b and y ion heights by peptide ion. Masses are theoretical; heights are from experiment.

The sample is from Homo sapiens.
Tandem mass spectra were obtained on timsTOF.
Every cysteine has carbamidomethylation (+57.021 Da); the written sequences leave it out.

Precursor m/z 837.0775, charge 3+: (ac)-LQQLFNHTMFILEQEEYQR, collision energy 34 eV
284.160 63 b2
412.219 45 b3
426.696 69 y6^2
466.241 61 y3
491.217 52 y7^2
512.764 73 b8^2
525.303 75 b4
547.759 29 y8^2
578.284 57 b9^2
595.283 77 y4
604.301 100 y9^2
651.819 82 b10^2
708.361 70 b11^2
724.326 64 y5
764.903 81 b12^2
786.414 28 b6
829.424 63 b13^2
852.385 55 y6
893.453 69 b14^2
981.427 30 y7
992.965 33 y15^2
1022.496 60 b16^2
1024.521 33 b8
1049.507 72 y16^2
1094.511 34 y8
1113.536 50 y17^2
1155.562 46 b9
1207.595 30 y9
1302.630 30 b10
1415.714 26 b11

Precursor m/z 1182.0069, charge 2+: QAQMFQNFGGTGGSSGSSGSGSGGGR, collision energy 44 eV
577.269 45 y7
606.270 39 b5
734.329 50 b6
808.354 100 y10
865.376 38 y11
952.408 36 y12
1039.440 38 y13
1096.461 58 y14
1210.531 35 b11
1368.573 36 y18

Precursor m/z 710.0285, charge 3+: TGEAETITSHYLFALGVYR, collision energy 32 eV
288.119 42 b3
338.182 14 y2
359.156 30 b4
413.235 32 y7^2
437.251 44 y3
488.199 100 b5
494.272 91 y4
514.238 74 b10^2
589.246 37 b6
595.770 39 b11^2
607.356 41 y5
619.838 48 y10^2
652.312 64 b12^2
663.354 48 y11^2
678.393 39 y6
702.330 38 b7
713.878 67 y12^2
725.846 42 b13^2
761.365 53 b14^2
770.420 33 y13^2
817.907 46 b15^2
820.943 38 y14^2
825.462 58 y7
885.465 16 y15^2
920.983 50 y16^2
938.546 11 y8
977.483 45 b18^2
985.505 42 y17^2
1014.015 31 y18^2
1027.469 18 b10
1101.609 22 y9
1190.532 20 b11
1238.668 23 y10
1303.616 27 b12
1450.685 21 b13
1539.832 23 y13

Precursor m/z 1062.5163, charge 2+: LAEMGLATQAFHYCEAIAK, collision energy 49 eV
331.234 92 y3
402.271 100 y4
445.212 50 b4
502.233 62 b5
531.314 79 y5
615.317 76 b6
686.354 79 b7
691.344 38 y6
787.402 54 b8
854.408 58 y7
915.460 31 b9
986.498 54 b10
991.467 54 y8
1209.572 50 y10
1337.631 40 y11
1509.715 82 y13

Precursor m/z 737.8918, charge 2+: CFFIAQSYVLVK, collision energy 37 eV
246.181 37 y2
308.106 71 b2
359.265 38 y3
455.175 62 b3
458.334 19 y4
568.259 42 b4
621.397 63 y5
639.296 33 b5
708.429 29 y6
767.354 27 b6
836.488 50 y7
907.525 36 y8
1017.450 17 b8
1020.609 100 y9
1116.518 26 b9
1167.677 61 y10

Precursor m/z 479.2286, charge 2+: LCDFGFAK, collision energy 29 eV
218.150 19 y2
365.218 7 y3
389.149 10 b3
422.240 14 y4
536.217 12 b4
569.308 24 y5
593.239 7 b5
684.335 100 y6
844.366 87 y7

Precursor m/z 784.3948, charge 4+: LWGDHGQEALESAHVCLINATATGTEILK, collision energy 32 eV
381.224 75 y7^2
416.742 100 y8^2
467.266 43 y9^2
497.723 26 b9^2
502.324 23 y4
559.806 63 y11^2
603.371 56 y5
609.278 40 b5
618.786 54 b11^2
660.393 57 y6
761.440 98 y7
832.477 92 y8
923.401 49 b8
933.525 54 y9
950.004 32 y18^2
952.441 66 b17^2
1004.562 24 y10
1008.983 31 b18^2
1066.005 52 b19^2
1101.523 47 b20^2
1118.605 27 y11
1152.047 81 b21^2
1531.692 35 b14

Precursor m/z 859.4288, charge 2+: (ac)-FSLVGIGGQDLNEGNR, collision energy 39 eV
277.118 35 b2
289.162 24 y2
346.183 16 y3
390.202 90 b3
475.226 28 y4
489.271 65 b4
546.292 77 b5
589.269 95 y5
659.376 38 b6
702.353 19 y6
716.398 25 b7
773.419 17 b8
817.380 52 y7
901.478 15 b9
945.438 15 y8
1002.460 28 y9
1059.481 100 y10
1129.589 8 b11
1172.565 11 y11
1229.587 69 y12
1328.655 36 y13
1372.674 13 b13
1441.739 16 y14

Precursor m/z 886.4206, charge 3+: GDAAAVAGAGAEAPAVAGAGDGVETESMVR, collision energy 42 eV
315.130 54 b4
386.167 28 b5
405.228 61 y3
485.235 60 b6
492.260 47 y4
556.273 35 b7
561.758 92 y10^2
621.302 40 y5
654.298 65 y13^2
684.331 47 b9
689.817 66 y14^2
722.350 56 y6
739.351 61 y15^2
741.353 60 b10
812.390 86 b11
823.396 76 y17^2
851.393 77 y7
941.432 70 b12
950.461 35 y8
1007.483 18 y9
1012.469 15 b13
1051.495 100 y23^2
1109.522 26 b14
1122.510 47 y10
1179.531 59 y11
1180.559 35 b15
1250.568 50 y12
1279.628 29 b16
1307.590 79 y13
1378.627 63 y14
1407.686 32 b18

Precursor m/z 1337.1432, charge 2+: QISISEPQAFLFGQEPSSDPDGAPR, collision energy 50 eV
400.230 100 y4
658.341 61 b6
755.393 60 b7
998.454 43 y10
1214.642 32 b11

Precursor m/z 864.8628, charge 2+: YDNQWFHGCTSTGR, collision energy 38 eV
521.199 47 b4
521.268 39 y5
707.278 17 b5
738.320 32 y7
854.347 34 b6
875.379 37 y8
991.406 34 b7
1022.447 37 y9
1048.427 24 b8
1208.458 69 b9
1208.527 100 y10
1309.505 26 b10

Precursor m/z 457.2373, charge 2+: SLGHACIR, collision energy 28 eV
288.203 48 y2
395.204 34 b4
448.234 24 y3
466.241 16 b5
519.271 36 y4
626.271 8 b6
656.330 68 y5
713.351 100 y6
739.356 29 b7

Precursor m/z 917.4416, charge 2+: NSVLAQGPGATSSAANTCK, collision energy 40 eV
301.151 100 b3
307.143 28 y2
408.191 28 y3
414.235 42 b4
485.272 44 b5
522.234 49 y4
593.271 40 y5
613.330 57 b6
670.352 25 b7
751.340 26 y7
824.426 28 b9
838.372 26 y8
895.463 36 b10
939.420 23 y9
996.511 29 b11
1010.457 31 y10
1067.479 21 y11
1083.543 28 b12
1164.531 30 y12
1221.553 73 y13
1241.612 35 b14
1312.649 46 b15
1349.611 26 y14
1420.649 49 y15
1533.733 36 y16

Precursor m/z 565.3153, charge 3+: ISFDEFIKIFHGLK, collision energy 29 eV
317.218 39 y3
421.766 79 y7^2
463.219 32 b4
601.346 28 y5
616.364 51 y10^2
673.877 30 y11^2
714.430 14 y6
739.330 34 b6
747.411 100 y12^2
774.417 51 b13^2
790.927 67 y13^2
842.525 23 y7
955.609 38 y8
980.509 21 b8